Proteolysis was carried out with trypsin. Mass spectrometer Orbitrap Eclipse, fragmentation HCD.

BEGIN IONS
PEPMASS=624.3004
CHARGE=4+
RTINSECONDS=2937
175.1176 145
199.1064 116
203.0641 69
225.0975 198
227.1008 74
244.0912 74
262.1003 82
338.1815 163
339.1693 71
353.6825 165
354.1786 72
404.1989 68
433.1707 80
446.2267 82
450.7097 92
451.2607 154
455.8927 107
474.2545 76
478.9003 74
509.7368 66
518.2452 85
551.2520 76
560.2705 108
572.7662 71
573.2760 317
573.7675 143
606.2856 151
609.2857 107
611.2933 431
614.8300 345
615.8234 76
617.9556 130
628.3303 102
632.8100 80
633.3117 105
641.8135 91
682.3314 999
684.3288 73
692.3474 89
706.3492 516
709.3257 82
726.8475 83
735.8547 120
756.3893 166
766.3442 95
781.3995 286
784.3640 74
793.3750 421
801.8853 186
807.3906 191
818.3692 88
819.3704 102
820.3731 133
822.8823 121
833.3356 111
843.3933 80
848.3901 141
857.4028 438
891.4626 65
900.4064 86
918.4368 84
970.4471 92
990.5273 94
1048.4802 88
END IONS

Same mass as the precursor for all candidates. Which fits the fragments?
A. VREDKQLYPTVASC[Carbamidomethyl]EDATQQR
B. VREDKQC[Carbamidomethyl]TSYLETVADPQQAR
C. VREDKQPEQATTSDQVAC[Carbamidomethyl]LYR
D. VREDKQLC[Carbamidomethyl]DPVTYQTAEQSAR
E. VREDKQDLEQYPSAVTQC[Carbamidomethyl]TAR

C - VREDKQPEQATTSDQVAC[Carbamidomethyl]LYR. Totals of matched b and y ions: 4 for A, 3 for B, 13 for C, 4 for D and 3 for E.

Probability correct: 0.99
What each peak is: 175.1176 [y1], 199.1064 [internal PE-CO], 203.0641 [internal SD], 227.1008 [internal PE], 244.0912 [internal DQ], 338.1815 [y2], 451.2607 [y3], 611.2933 [y4], 628.3303 [b5], 632.8100 [b11-H2O 2+], 633.3117 [b11-NH3 2+], 641.8135 [b11 2+], 682.3314 [y5], 684.3288 [y12-NH3 2+], 692.3474 [b12 2+], 726.8475 [b13-H2O 2+], 735.8547 [b13 2+], 756.3893 [b6], 781.3995 [y6], 784.3640 [b14-H2O 2+], 793.3750 [b14 2+], 848.3901 [b15-H2O 2+], 857.4028 [b15 2+]